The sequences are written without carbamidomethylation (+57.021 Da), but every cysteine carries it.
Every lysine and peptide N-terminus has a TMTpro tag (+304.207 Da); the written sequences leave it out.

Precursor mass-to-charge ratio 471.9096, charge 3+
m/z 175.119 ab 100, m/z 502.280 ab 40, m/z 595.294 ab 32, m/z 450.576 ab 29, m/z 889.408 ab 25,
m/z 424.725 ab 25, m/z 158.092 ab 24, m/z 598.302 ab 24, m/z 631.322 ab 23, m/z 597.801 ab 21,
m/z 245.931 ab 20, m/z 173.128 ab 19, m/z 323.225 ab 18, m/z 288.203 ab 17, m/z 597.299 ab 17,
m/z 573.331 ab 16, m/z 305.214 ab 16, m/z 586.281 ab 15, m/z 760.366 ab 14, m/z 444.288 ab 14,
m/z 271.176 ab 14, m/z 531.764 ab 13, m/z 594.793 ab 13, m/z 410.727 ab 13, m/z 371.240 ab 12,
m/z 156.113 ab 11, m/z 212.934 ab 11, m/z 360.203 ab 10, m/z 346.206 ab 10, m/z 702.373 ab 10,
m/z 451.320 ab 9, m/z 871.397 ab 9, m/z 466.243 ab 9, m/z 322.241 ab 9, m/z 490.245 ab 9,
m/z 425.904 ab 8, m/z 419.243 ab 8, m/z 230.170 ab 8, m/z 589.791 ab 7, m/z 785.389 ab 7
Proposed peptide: REEEM(+15.99)MIR
Estimated confidence: leaning
Close rivals: REEEMM(+15.99)IR, doubtful
The doubt is over which residue is modified.
Assignments, taking the likeliest candidate:
158.092 y1-NH3
175.119 y1
271.176 y2-NH3
288.203 y2
305.214 intact tag
360.203 b3++
419.243 y3
424.725 b4++
450.576 precursor-CH4SO+++
502.280 y4-CH4SO
573.331 b2-NH3
631.322 y5-CH4SO
702.373 b3-NH3
760.366 y6-CH4SO
889.408 y7-CH4SO

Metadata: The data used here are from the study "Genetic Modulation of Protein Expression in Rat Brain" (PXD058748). Taxonomy: Rattus norvegicus. Sample details: material: whole brain. Cleaved with trypsin. MS2 spectra: HCD, acquired on Orbitrap Fusion.